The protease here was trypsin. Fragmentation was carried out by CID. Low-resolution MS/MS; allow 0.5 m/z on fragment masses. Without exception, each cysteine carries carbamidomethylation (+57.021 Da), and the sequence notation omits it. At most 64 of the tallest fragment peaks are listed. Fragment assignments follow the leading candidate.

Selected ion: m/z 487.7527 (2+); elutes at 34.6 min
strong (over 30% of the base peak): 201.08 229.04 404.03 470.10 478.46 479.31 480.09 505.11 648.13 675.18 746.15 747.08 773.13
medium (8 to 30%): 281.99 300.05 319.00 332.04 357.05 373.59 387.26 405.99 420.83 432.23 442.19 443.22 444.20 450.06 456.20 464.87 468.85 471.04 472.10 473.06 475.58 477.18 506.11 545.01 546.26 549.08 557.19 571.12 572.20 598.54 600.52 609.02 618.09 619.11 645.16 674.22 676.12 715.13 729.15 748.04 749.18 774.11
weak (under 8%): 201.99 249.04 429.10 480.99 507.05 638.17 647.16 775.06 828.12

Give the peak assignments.
* 201.08 = a2
* 229.04 = b2
* 281.99 = b3-H2O
* 300.05 = b3
* 357.05 = b4
* 373.59 = y7^2+
* 404.03 = y3
* 470.10 = b5
* 471.04 = b5 M+1
* 478.46 = p-H2O^2+
* 505.11 = y4
* 506.11 = y4 M+1
* 571.12 = b6
* 572.20 = b6 M+1
* 618.09 = y5
* 619.11 = y5 M+1
* 675.18 = y6
* 746.15 = y7
* 747.08 = y7 M+1
* 828.12 = b8

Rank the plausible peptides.
DIAGLTPCK
Reliability: confident, 99%
Not ruled out: none in contention

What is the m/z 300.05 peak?
Peak m/z 300.05 -> b3: the first 3 residues (DIA), charge 1+.

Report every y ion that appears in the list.
y3, y4, y5, y6 and y7.

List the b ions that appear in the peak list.
b2, b3, b4, b5, b6 and b8.

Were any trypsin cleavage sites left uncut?
It has none.